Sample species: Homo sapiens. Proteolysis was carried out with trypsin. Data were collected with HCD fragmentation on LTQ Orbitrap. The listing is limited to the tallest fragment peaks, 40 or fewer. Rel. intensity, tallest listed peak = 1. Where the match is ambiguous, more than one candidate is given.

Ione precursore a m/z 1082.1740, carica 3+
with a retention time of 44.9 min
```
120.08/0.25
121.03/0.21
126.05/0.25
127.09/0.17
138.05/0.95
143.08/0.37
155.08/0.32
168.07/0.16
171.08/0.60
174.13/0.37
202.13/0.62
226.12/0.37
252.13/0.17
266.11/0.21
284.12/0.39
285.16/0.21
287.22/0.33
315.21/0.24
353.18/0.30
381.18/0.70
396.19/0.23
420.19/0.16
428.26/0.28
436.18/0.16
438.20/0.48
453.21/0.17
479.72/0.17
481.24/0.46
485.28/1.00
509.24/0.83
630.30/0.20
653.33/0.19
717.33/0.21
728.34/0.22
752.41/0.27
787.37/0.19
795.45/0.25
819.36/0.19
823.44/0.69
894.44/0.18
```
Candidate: no confident match
Measured neutral mass: 3243.500 Da